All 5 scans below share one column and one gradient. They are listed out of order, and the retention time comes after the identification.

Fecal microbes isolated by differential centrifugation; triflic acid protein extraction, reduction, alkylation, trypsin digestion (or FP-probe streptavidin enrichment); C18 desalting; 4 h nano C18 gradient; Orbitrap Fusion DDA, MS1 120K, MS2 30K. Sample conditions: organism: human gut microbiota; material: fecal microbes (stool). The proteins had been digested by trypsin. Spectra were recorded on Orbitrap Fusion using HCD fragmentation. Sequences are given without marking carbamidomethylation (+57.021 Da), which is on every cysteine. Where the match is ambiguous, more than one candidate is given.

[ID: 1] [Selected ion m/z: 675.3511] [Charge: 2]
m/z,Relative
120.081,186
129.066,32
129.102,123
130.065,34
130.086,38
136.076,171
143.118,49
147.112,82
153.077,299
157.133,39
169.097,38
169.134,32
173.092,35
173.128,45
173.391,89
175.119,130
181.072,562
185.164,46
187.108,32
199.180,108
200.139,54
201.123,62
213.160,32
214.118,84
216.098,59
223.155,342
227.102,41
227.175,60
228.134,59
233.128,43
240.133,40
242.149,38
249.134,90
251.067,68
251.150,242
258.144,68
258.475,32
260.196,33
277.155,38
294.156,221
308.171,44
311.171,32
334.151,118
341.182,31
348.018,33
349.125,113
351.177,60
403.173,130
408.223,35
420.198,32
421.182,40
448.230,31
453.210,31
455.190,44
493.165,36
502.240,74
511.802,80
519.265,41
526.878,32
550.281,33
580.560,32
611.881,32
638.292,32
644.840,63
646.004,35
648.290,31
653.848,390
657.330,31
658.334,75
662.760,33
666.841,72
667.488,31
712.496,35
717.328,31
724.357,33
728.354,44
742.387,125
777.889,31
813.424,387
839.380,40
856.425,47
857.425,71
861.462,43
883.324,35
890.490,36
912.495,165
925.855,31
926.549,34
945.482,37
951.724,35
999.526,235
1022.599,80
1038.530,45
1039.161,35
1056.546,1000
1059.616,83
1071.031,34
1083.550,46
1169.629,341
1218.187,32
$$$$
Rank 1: [+43.0058]-HIGSVASFFVSR
ID confidence: probable
Also possible: n/a
Peaks accounted for: 175.12 y1, 742.39 y6, 813.42 y7, 912.50 y8, 999.53 y9, 1056.55 y10, 1169.63 y11, 181.07 b1, 294.16 b2, 351.18 b3, 1038.53 y10-H2O, 420.20 b4-H2O, 519.27 b5-H2O, 153.08 a1, 666.84 precursor-NH3^2+, 169.10 internal SV-H2O, 187.11 internal SV, 240.13 internal IGS-H2O, 258.14 internal IGS, 453.21 internal ASFF, 120.08 F immonium
Recorded at 151.2 min

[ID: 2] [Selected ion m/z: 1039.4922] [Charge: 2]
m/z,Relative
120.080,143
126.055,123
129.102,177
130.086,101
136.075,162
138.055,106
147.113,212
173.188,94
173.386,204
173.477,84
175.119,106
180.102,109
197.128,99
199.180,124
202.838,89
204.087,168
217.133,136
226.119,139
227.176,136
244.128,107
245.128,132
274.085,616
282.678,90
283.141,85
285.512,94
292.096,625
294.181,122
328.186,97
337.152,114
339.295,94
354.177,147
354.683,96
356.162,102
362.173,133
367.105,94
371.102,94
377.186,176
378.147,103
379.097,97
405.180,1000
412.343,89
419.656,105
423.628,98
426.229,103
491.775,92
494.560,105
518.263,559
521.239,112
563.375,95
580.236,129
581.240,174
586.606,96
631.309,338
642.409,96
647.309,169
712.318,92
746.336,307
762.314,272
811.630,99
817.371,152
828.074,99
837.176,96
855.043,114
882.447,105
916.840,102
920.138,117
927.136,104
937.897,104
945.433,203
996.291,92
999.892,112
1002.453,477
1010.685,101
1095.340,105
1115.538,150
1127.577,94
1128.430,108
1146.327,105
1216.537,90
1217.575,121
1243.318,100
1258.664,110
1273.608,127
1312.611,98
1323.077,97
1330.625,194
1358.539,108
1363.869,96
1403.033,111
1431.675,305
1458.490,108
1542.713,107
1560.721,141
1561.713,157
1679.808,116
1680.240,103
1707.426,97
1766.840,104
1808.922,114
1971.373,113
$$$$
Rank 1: [+43.0058]-TM[+15.9949]LLETGGTIGQADSSYFK
ID confidence: probable
Also possible: n/a
Peaks accounted for: 147.11 y1, 294.18 y2, 631.31 y5, 746.34 y6, 817.37 y7, 945.43 y8, 1002.45 y9, 1115.54 y10, 1273.61 y12, 1330.63 y13, 1431.68 y14, 1560.72 y15, 292.10 b2, 405.18 b3, 518.26 b4, 647.31 b5, 129.10 y1-H2O, 130.09 y1-NH3, 1312.61 y13-H2O, 1542.71 y15-H2O, 274.09 b2-H2O, 377.19 a3, 199.18 internal LL-CO, 227.18 internal LL, 120.08 F immonium, 136.08 Y immonium, 1561.71 y15 isotope
Recorded at 171.4 min

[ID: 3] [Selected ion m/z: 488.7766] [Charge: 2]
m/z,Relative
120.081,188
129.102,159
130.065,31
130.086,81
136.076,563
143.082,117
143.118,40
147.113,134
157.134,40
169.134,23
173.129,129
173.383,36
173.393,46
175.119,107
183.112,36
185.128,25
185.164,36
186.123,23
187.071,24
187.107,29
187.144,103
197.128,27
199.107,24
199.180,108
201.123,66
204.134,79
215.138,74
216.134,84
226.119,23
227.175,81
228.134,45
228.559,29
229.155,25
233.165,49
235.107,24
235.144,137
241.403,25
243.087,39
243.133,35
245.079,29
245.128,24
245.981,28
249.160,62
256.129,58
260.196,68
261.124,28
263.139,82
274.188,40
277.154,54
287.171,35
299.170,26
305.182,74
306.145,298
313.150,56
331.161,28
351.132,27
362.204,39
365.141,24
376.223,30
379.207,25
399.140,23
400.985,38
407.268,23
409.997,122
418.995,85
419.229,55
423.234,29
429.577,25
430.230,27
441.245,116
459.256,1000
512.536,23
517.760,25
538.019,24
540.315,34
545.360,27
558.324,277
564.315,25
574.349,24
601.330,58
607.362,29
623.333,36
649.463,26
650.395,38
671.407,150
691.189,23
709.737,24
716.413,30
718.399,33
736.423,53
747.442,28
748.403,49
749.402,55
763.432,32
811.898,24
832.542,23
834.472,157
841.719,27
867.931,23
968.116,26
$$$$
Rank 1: [+43.0058]-VYLVPGTGK
ID confidence: probable
Also possible: n/a
Peaks accounted for: 147.11 y1, 204.13 y2, 305.18 y3, 362.20 y4, 459.26 y5, 558.32 y6, 671.41 y7, 834.47 y8, 143.08 b1, 306.15 b2, 419.23 b3, 129.10 y1-H2O, 130.09 y1-NH3, 186.12 y2-H2O, 187.11 y2-NH3, 287.17 y3-H2O, 441.25 y5-H2O, 540.32 y6-H2O, 169.13 internal VP-CO, 197.13 internal VP, 249.16 internal YL-CO, 256.13 internal PGT, 277.15 internal YL, 313.15 internal PGTG, 376.22 internal YLV, 136.08 Y immonium
Recorded at 110.4 min

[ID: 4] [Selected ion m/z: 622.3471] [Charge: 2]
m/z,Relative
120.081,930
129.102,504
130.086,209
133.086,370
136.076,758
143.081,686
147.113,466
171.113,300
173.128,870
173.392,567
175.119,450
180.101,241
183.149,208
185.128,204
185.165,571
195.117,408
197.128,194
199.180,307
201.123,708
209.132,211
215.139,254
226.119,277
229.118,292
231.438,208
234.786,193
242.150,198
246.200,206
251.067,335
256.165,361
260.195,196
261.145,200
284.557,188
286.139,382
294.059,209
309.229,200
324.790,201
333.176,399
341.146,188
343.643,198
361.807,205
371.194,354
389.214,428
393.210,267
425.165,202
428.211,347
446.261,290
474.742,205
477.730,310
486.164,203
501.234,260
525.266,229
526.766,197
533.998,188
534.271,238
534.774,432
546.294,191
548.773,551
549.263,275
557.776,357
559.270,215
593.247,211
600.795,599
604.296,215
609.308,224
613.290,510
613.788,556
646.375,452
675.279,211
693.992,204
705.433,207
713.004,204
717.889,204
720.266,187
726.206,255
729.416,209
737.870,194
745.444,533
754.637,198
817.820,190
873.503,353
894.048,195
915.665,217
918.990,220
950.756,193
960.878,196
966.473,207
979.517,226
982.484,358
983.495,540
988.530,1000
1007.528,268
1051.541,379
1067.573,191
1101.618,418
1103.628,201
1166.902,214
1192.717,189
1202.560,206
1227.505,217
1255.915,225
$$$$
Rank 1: [+43.0058]-VLDGAVTVLDAK
ID confidence: probable
Also possible: n/a
Peaks accounted for: 147.11 y1, 333.18 y3, 446.26 y4, 646.38 y6, 745.44 y7, 873.50 y9, 988.53 y10, 1101.62 y11, 143.08 b1, 256.17 b2, 371.19 b3, 428.21 b4, 129.10 y1-H2O, 130.09 y1-NH3, 201.12 y2-NH3, 286.14 internal LDG
Recorded at 184.7 min

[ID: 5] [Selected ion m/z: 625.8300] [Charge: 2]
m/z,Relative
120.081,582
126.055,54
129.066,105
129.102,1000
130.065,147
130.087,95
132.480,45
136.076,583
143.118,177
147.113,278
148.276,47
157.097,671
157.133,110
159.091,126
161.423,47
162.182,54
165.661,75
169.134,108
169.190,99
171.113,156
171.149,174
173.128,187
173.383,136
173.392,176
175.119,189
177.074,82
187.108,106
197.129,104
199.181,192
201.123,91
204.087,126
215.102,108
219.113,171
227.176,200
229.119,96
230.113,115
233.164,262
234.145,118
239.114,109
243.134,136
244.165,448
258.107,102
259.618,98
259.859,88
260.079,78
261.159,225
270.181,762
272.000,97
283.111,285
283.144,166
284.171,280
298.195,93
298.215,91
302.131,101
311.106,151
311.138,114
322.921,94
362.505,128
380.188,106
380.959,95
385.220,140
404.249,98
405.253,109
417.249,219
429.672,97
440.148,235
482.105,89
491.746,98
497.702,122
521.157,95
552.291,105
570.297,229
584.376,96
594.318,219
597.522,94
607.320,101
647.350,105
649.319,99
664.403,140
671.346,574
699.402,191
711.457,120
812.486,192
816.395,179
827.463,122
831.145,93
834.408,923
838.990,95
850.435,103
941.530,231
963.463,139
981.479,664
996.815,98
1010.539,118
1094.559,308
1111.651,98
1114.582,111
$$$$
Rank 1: [+43.0058]-ILFYTGQTHK
ID confidence: probable
Also possible: n/a
Peaks accounted for: 147.11 y1, 284.17 y2, 385.22 y3, 570.30 y5, 671.35 y6, 834.41 y7, 981.48 y8, 1094.56 y9, 157.10 b1, 270.18 b2, 417.25 b3, 130.09 y1-NH3, 552.29 y5-H2O, 816.40 y7-H2O, 963.46 y8-H2O, 129.10 a1, 230.11 internal QT, 233.16 internal LF-CO, 239.11 internal TH, 261.16 internal LF, 283.14 internal FY-CO, 311.14 internal FY, 120.08 F immonium, 136.08 Y immonium
Recorded at 124.9 min